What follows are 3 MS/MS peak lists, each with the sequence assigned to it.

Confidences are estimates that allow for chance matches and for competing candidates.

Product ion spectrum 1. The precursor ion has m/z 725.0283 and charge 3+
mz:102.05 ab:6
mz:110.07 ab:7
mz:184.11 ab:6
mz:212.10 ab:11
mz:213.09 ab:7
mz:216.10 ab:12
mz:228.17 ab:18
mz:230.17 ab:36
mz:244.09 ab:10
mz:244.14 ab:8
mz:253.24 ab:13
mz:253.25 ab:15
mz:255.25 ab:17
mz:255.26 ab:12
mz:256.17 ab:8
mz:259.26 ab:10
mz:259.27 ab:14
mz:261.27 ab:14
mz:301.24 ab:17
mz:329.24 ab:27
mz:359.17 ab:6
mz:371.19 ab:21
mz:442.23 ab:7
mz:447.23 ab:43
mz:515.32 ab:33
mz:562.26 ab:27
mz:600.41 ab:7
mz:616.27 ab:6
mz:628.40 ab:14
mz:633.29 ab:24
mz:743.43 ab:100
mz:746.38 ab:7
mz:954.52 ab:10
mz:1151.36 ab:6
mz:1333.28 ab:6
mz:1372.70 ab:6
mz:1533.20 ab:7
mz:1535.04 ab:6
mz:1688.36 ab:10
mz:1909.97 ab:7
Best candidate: [TMT6plex]-VWLDPNETNEIAN[Deamidated]ANSR (very high)
Chemical formula: C90[13C]4H146N25[15N]O33; Observed mass: 2172.063 Da; Residues whose order the peaks leave open: P5-N6, E7-E10, A14-R17
Marked peaks: {"imm E": 102.05, "internal-PN-CO": 184.11, "internal-PN": 212.10, "internal-DP": 213.09, "internal-TN": 216.10, "tag ion": 230.17, "internal-NE": 244.09, "y2-H2O": 244.14, "a1": 301.24, "b1": 329.24, "y3-NH3": 359.17, "internal-IAN[Deamidated]A": 371.19, "y4": 447.23, "b2": 515.32, "y5": 562.26, "a3": 600.41, "y6-NH3": 616.27, "b3": 628.40, "y6": 633.29, "b4": 743.43, "y7": 746.38, "b6": 954.52}

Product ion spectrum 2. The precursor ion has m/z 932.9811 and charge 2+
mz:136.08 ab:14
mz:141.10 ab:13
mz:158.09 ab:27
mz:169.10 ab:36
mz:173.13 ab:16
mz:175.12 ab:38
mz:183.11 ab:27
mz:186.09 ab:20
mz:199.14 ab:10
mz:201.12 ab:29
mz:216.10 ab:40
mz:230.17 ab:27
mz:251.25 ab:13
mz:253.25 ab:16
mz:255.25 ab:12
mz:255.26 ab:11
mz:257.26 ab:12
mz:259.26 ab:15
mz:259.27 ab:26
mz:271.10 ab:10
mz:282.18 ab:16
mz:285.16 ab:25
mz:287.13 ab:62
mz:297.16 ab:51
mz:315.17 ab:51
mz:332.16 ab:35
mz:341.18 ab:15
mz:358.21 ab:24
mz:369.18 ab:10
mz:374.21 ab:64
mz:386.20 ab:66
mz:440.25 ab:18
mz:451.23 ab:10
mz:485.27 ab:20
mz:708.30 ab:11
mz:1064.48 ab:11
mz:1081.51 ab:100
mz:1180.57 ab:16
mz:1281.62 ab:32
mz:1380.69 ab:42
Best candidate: VTNAVVTVPAYFNDAQR (very high)
Chemical formula: C83H129N23O26; Observed mass: 1863.948 Da; Residues whose order the peaks leave open: V1-T2, P9-D14, A15-Q16
Marked peaks: {"imm Y": 136.08, "internal-PA-CO": 141.10, "y1-NH3": 158.09, "internal-PA": 169.10, "a2": 173.13, "y1": 175.12, "b2-H2O": 183.11, "internal-NA": 186.09, "internal-VV": 199.14, "b2": 201.12, "internal-TN": 216.10, "internal-NAV": 285.16, "internal-TNA": 287.13, "b3-H2O": 297.16, "b3": 315.17, "internal-PAY": 332.16, "a4": 358.21, "b4-NH3": 369.18, "y3": 374.21, "b4": 386.20, "b5": 485.27, "internal-PAYFND": 708.30, "y9-NH3": 1064.48, "y9": 1081.51, "y10": 1180.57, "y11": 1281.62, "y12": 1380.69}

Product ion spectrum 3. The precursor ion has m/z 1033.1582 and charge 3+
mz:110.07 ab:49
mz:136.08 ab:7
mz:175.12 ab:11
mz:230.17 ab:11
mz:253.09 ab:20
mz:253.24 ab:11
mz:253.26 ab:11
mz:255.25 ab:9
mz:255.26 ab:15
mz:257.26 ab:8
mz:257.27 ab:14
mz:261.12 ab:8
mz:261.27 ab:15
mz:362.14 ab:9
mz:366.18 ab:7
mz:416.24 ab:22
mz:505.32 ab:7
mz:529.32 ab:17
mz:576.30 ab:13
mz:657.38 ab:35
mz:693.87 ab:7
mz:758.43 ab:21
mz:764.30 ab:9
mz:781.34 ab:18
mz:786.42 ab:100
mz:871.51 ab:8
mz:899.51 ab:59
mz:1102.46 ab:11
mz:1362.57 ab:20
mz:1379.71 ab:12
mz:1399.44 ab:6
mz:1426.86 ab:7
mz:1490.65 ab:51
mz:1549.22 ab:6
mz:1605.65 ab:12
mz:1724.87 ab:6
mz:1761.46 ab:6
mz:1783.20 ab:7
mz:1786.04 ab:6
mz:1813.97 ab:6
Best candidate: [TMT6plex]-ADLQELHDLDLNGAPYGYTPFC[Carbamidomethyl]SDR as its M+1 isotope (high); alternatively [TMT6plex]-ADLQELHDLDLN[Deamidated]GAPYGYTPFC[Carbamidomethyl]SDR (very low)
Deamidation and a 13C precursor both add about 1 Da.
Chemical formula: C133[13C]4H203N34[15N]O45S; Observed mass: 3096.453 Da (M+1 peak); Residues whose order the peaks leave open: A1-D2, H7-D8, L9-D10, L11-N12, G13-A14, P15-T19, P20-D24
Marked peaks, taking the likeliest candidate: {"imm H": 110.07, "imm Y": 136.08, "y1": 175.12, "tag ion": 230.17, "internal-HD": 253.09, "internal-PY": 261.12, "internal-LHD": 366.18, "b2": 416.24, "b3": 529.32, "b8++": 576.30, "b4": 657.38, "a5": 758.43, "y6-NH3": 764.30, "y6": 781.34, "b5": 786.42, "a6": 871.51, "b6": 899.51, "y11": 1362.57, "b10": 1379.71, "y13": 1490.65}

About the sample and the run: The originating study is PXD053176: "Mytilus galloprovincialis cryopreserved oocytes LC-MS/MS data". The sample originates from Mytilus galloprovincialis. Sample conditions: material: oocytes; multiplexed conditions: seawater control, DMSO 1.5 M, ethylene glycol 1.5 M, each cryoprotectant with flash freezing or monitored slow freezing; fraction: 3. The digestion used trypsin. The instrument was LTQ Orbitrap Elite.